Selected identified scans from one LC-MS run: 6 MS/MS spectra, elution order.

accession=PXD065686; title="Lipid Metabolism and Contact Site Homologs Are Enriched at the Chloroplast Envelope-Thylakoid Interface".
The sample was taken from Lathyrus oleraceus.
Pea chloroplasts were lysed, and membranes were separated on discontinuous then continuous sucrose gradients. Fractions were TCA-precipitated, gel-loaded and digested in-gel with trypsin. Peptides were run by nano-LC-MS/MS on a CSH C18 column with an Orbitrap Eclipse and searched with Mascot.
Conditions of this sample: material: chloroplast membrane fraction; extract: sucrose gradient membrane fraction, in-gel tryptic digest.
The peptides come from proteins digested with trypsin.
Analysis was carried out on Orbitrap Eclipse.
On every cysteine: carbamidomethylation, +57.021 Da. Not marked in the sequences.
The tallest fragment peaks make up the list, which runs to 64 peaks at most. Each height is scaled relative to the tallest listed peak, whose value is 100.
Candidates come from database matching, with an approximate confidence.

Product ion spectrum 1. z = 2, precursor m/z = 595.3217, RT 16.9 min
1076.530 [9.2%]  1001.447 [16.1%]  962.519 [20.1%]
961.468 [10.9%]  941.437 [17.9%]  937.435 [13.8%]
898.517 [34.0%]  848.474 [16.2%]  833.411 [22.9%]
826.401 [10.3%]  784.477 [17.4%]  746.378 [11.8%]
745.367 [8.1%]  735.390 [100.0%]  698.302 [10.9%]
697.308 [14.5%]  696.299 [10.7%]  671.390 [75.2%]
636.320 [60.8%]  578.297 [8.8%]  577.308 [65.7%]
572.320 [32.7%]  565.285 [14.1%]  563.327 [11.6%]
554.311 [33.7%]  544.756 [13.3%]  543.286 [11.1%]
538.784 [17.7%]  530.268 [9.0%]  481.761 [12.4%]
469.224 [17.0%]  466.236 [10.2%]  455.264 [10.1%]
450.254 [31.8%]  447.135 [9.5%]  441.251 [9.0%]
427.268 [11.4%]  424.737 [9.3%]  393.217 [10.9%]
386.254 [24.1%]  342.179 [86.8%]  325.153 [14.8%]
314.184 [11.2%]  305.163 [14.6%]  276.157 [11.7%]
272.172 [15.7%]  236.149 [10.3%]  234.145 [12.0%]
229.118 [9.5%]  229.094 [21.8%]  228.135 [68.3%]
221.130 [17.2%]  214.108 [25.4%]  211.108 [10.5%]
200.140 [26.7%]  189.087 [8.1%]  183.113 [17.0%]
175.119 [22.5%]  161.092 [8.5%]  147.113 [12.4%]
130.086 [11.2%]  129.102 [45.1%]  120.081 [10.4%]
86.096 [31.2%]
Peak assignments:
* 147.11 = y1 +K
* 450.25 = y3 +M[+15.9949]R
* 565.29 = y4 +D
* 636.32 = y5 +A
* 735.39 = y6 +V
* 848.47 = y7 +I
* 424.74 = y7++
* 962.52 = y8 +N
* 481.76 = y8++
* 538.78 = y9++ +N
* 228.14 = b2 +IN
* 342.18 = b3 +N
* 455.26 = b4 +I
* 129.10 = y1-H2O
* 130.09 = y1-NH3
* 386.25 = y3-CH4SO
* 572.32 = y5-CH4SO
* 671.39 = y6-CH4SO
* 784.48 = y7-CH4SO
* 898.52 = y8-CH4SO
* 530.27 = y9-NH3++
* 211.11 = b2-NH3
* 325.15 = b3-NH3
* 200.14 = a2
* 314.18 = a3
* 427.27 = a4
* 563.33 = parent-CH4SO++
* 229.09 = int NN
* 441.25 = int NNIV
* 86.10 = L/I immonium
Best match: INNIVADM[+15.9949]RK, probability 0.99
Modified residues: oxidation on M8
Calculated monoisotopic mass: 1188.6285 Da
Mass error: +0.3 ppm

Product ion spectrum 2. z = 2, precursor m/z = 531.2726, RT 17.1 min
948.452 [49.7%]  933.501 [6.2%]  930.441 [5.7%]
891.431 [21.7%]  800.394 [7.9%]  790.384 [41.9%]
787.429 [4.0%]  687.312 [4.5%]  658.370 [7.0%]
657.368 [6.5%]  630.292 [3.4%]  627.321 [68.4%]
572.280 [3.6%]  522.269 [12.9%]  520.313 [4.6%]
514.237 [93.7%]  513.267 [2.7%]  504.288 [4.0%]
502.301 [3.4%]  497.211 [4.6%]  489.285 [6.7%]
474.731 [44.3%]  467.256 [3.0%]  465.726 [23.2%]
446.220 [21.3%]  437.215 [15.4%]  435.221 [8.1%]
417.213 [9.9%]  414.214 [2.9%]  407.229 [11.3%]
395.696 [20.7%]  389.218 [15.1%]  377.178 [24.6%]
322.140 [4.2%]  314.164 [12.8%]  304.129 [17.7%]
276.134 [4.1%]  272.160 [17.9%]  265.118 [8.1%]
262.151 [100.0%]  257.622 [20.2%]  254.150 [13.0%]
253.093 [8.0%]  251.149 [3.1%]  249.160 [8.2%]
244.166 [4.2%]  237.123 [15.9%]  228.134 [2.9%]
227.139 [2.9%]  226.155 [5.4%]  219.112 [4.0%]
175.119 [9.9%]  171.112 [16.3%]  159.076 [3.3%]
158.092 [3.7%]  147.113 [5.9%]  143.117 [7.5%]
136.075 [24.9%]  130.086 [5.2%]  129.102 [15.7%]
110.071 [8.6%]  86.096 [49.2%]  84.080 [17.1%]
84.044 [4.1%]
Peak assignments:
* 175.12 = y1 +R
* 262.15 = y2 +S
* 377.18 = y3 +D
* 514.24 = y4 +H
* 257.62 = y4++
* 627.32 = y5 +I
* 314.16 = y5++
* 790.38 = y6 +Y
* 395.70 = y6++
* 891.43 = y7 +T
* 446.22 = y7++
* 948.45 = y8 +G
* 474.73 = y8++
* 171.11 = b2 +IG
* 272.16 = b3 +T
* 435.22 = b4 +Y
* 800.39 = b7 +IHD
* 158.09 = y1-NH3
* 497.21 = y4-NH3
* 437.22 = y7-H2O++
* 930.44 = y8-H2O
* 465.73 = y8-H2O++
* 254.15 = b3-H2O
* 417.21 = b4-H2O
* 143.12 = a2
* 244.17 = a3
* 407.23 = a4
* 522.27 = parent-H2O++
* 159.08 = int GT
* 237.12 = int TY-CO
* 251.15 = int IH
* 253.09 = int HD
* 265.12 = int TY
* 304.13 = int GTY-H2O
* 322.14 = int GTY
* 414.21 = int YIH
* 86.10 = L/I immonium
* 110.07 = H immonium
* 136.08 = Y immonium
Best match: IGTYIHDSR, probability 0.99
Modified residues: none
Calculated monoisotopic mass: 1060.5302 Da
Mass error: +0.5 ppm

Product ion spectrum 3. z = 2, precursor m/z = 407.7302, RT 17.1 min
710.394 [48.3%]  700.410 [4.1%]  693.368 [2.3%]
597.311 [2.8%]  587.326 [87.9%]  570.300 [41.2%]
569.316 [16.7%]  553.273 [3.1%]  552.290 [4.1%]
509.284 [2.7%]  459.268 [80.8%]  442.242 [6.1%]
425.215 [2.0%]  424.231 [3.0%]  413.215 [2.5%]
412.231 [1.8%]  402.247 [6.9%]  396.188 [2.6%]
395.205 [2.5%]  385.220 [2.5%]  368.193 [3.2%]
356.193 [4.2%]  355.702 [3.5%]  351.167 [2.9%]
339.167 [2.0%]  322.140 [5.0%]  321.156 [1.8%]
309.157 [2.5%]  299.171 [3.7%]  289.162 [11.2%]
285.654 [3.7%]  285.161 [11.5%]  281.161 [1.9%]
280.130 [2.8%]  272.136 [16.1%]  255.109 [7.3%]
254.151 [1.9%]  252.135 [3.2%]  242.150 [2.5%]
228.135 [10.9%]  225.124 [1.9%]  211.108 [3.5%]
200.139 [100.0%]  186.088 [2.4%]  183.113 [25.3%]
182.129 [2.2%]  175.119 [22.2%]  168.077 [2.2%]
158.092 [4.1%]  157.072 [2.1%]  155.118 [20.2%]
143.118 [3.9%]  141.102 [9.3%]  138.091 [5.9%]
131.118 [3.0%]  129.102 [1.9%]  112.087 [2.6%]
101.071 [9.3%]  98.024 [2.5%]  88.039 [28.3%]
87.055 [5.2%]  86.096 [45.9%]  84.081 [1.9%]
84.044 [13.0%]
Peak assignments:
* 175.12 = y1 +R
* 289.16 = y2 +N
* 402.25 = y3 +L
* 459.27 = y4 +G
* 587.33 = y5 +Q
* 700.41 = y6 +L
* 228.14 = b2 +NL
* 356.19 = b3 +Q
* 413.22 = b4 +G
* 158.09 = y1-NH3
* 272.14 = y2-NH3
* 385.22 = y3-NH3
* 442.24 = y4-NH3
* 570.30 = y5-NH3
* 285.65 = y5-NH3++
* 211.11 = b2-NH3
* 339.17 = b3-NH3
* 395.21 = b4-H2O
* 396.19 = b4-NH3
* 87.06 = a1
* 200.14 = a2
* 186.09 = int QG
* 242.15 = int LQ
* 299.17 = int LQG
* 84.04 = Q-NH3 immonium
* 86.10 = L/I immonium
* 101.07 = Q immonium
* 112.09 = R-NH3 immonium
Best match: NLQGLNR, probability 0.99
Modified residues: none
Calculated monoisotopic mass: 813.4457 Da
Mass error: +0.2 ppm

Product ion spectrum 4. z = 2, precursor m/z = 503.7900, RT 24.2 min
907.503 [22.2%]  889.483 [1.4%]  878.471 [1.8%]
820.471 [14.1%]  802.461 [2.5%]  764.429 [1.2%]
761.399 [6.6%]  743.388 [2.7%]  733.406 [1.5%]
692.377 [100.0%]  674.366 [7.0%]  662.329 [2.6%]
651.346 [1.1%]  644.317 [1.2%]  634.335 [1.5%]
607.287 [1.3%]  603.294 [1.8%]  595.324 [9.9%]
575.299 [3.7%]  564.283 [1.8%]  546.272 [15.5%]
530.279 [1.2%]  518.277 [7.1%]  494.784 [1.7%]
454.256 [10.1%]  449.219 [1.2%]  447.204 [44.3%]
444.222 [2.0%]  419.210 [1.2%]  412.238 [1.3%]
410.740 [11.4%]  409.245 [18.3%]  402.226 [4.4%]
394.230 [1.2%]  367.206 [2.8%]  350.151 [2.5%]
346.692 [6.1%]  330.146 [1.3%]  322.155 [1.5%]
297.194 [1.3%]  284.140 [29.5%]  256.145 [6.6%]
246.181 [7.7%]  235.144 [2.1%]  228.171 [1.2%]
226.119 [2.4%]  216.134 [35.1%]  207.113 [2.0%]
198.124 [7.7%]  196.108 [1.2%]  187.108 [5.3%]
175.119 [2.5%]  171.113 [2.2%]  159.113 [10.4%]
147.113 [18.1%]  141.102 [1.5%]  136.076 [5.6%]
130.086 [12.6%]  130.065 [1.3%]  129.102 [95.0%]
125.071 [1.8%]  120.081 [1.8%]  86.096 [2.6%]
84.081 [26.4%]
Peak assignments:
* 147.11 = y1 +K
* 246.18 = y2 +V
* 409.25 = y3 +Y
* 595.32 = y4 +W
* 692.38 = y5 +P
* 346.69 = y5++
* 820.47 = y6 +K
* 410.74 = y6++
* 907.50 = y7 +S
* 454.26 = y7++
* 187.11 = b2 +VS
* 761.40 = b6
* 129.10 = y1-H2O
* 130.09 = y1-NH3
* 228.17 = y2-H2O
* 402.23 = y6-NH3++
* 297.19 = b3-H2O
* 743.39 = b6-H2O
* 159.11 = a2
* 733.41 = a6
* 494.78 = parent-H2O++
* 198.12 = int SK-H2O
* 216.13 = int SK
* 256.15 = int PW-CO
* 284.14 = int PW
* 322.16 = int WY-CO
* 350.15 = int WY
* 412.24 = int KPW
* 447.20 = int PWY
* 449.22 = int WYV
* 546.27 = int PWYV
* 575.30 = int KPWY
* 84.08 = K-NH3 immonium
* 136.08 = Y immonium
Best match: VSKPWYVK, probability 0.99
Modified residues: none
Calculated monoisotopic mass: 1005.5648 Da
Mass error: +0.7 ppm

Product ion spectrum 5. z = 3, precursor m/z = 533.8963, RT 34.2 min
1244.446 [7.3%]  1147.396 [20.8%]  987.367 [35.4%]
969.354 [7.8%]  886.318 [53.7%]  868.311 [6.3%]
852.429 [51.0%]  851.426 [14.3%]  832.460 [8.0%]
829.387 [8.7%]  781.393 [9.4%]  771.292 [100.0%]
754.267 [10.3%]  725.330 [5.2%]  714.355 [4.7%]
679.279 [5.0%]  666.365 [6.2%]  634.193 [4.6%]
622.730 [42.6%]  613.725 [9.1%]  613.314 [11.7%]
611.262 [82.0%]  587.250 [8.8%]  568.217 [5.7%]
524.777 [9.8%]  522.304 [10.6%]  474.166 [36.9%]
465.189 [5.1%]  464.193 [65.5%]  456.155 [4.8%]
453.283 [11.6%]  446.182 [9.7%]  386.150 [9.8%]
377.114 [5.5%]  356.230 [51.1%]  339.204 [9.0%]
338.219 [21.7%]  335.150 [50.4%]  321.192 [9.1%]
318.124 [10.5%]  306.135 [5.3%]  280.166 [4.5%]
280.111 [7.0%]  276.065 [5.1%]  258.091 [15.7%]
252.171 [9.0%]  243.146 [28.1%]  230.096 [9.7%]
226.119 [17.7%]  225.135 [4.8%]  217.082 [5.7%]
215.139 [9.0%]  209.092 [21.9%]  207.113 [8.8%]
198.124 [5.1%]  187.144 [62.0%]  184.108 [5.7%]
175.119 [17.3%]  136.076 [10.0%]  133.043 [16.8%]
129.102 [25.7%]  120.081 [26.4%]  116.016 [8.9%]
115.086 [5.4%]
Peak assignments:
* 175.12 = y1 +R
* 335.15 = y2 +C
* 464.19 = y3 +E
* 611.26 = y4 +F
* 306.14 = y4++
* 771.29 = y5 +C
* 386.15 = y5++
* 886.32 = y6 +D
* 987.37 = y7 +T
* 1147.40 = y8 +C
* 1244.45 = y9 +P
* 622.73 = y9++
* 243.15 = b2 +NK
* 356.23 = b3 +L
* 453.28 = b4 +P
* 613.31 = b5 +C
* 714.36 = b6 +T
* 829.39 = b7 +D
* 318.12 = y2-NH3
* 446.18 = y3-H2O
* 754.27 = y5-NH3
* 868.31 = y6-H2O
* 969.35 = y7-H2O
* 613.73 = y9-H2O++
* 225.14 = b2-H2O
* 226.12 = b2-NH3
* 338.22 = b3-H2O
* 339.20 = b3-NH3
* 217.08 = int TD
* 230.10 = int PC-CO
* 258.09 = int PC
* 276.07 = int DC
* 377.11 = int CTD
* 474.17 = int PCTD
* 634.19 = int PCTDC
* 120.08 = F immonium
* 133.04 = C(cam) immonium
Best match: NKLPCTDCFECR, probability 0.99
Modified residues: only the fixed ones
Calculated monoisotopic mass: 1598.6640 Da
Mass error: +1.9 ppm

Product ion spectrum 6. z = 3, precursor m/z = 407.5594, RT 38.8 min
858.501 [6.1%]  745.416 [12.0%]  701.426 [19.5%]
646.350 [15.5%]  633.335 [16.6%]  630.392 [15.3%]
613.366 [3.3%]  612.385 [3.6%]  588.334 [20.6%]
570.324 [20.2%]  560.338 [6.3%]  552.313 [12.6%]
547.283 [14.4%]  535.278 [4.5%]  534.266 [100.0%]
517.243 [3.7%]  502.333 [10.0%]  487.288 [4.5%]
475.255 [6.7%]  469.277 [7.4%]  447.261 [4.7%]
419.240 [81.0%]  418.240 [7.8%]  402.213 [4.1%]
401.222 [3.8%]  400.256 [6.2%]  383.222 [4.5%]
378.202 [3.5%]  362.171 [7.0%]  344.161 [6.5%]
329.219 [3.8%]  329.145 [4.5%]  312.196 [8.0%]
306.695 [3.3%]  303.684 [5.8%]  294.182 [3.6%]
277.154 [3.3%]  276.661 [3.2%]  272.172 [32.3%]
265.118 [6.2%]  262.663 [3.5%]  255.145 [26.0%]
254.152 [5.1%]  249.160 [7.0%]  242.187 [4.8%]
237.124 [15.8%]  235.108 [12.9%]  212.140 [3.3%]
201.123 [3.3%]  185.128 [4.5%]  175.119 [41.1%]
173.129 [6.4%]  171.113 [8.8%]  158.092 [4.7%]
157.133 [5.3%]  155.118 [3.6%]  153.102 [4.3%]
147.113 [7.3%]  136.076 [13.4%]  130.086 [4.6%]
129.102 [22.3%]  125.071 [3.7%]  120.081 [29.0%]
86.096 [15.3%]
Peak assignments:
* 175.12 = y1 +R
* 272.17 = y2 +P
* 419.24 = y3 +F
* 534.27 = y4 +D
* 633.34 = y5 +V
* 242.19 = b2 +KL
* 329.22 = b3 +S
* 400.26 = b4 +A
* 487.29 = b5 +S
* 588.33 = b6 +T
* 475.26 = b9++ +VDF
* 158.09 = y1-NH3
* 255.15 = y2-NH3
* 402.21 = y3-NH3
* 517.24 = y4-NH3
* 469.28 = b5-H2O
* 570.32 = b6-H2O
* 560.34 = a6
* 173.13 = int LS-CO
* 201.12 = int LS
* 362.17 = int VDF
* 86.10 = L/I immonium
* 120.08 = F immonium
Best match: KLSASTVDFPR, probability 0.99
Modified residues: none
Calculated monoisotopic mass: 1219.6561 Da
Mass error: +0.2 ppm